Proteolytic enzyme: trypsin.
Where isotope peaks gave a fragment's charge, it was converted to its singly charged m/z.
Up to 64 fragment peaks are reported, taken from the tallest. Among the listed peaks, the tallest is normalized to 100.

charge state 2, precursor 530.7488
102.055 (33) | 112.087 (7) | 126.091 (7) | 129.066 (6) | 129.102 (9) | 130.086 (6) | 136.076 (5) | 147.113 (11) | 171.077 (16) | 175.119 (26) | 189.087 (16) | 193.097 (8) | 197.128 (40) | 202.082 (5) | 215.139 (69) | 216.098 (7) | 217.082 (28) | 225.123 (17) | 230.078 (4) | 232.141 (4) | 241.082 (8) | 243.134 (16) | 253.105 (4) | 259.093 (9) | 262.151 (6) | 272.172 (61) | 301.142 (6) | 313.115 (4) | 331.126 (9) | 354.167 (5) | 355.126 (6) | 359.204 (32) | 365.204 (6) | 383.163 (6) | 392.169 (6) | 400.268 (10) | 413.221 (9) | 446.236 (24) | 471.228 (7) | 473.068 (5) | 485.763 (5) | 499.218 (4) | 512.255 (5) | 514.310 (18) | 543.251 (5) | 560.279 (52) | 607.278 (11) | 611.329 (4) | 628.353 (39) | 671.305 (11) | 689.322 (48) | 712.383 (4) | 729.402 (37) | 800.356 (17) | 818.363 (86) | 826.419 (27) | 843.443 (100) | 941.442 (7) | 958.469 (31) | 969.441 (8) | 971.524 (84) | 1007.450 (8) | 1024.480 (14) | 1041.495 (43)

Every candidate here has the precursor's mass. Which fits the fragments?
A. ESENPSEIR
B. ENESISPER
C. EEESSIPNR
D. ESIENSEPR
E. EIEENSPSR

E, EIEENSPSR. b and y ions matched in the spectrum: 2 for A, 1 for B, 2 for C, 3 for D and 8 for E.

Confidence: 0.99
Identified fragments: a1 102.055, immonium R-NH3 112.087, y1 175.119, a2 215.139, b2-H2O 225.123, b2 243.134, y2 262.151, int(ENS-H2O) 313.115, int(ENS) 331.126, b3-H2O 354.167, y3 359.204, y4 446.236, y5-NH3 543.251, y5 560.279, y6-H2O 671.305, y6 689.322, y7-H2O 800.356, y7 818.363